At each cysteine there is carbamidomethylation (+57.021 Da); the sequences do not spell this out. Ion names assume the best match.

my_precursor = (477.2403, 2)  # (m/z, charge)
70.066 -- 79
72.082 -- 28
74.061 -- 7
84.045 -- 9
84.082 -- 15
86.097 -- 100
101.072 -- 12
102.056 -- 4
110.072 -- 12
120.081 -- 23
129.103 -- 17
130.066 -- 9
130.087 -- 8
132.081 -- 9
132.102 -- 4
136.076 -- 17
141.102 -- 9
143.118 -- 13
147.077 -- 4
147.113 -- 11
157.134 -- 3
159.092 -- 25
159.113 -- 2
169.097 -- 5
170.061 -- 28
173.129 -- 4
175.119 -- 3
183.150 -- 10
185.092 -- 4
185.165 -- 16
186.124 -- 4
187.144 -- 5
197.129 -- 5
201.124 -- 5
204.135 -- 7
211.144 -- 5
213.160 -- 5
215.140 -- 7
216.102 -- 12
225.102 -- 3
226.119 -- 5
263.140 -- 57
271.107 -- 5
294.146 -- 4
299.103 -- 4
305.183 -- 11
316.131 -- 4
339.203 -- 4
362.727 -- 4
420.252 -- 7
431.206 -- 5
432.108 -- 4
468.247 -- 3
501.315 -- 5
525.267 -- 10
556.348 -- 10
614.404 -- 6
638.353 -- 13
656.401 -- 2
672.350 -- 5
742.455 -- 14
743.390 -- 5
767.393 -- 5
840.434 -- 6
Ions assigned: {"74.06": "immonium T", "84.05": "immonium E-H2O", "84.08": "immonium K-NH3", "86.10": "immonium L/I", "102.06": "immonium E", "129.10": "y1-H2O", "130.09": "y1-NH3", "136.08": "immonium Y", "147.11": "y1", "159.09": "immonium W", "186.12": "y2-H2O", "204.14": "y2", "263.14": "y5(2+)", "305.18": "y3", "316.13": "b2", "468.25": "y4", "525.27": "y5", "638.35": "y6", "767.39": "y7"}
Possible peptides: {"WELGYTGK": 0.99}
Chemical formula: C45H64N10O13
Monoisotopic mass: 952.4654 Da
Error: +0.6 ppm
Bond coverage: 7 of 7
Organism: Mus musculus
Specificity: one end was not made by the enzyme

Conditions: The sample under study is from Mus musculus. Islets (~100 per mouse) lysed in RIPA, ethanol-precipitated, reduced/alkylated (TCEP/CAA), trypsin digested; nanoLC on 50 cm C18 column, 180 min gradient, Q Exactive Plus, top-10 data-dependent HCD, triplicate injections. Experimental condition: strain: NOD; material: pancreatic islets. The digesting enzyme was trypsin. Where isotope peaks gave a fragment's charge, it was converted to its singly charged m/z.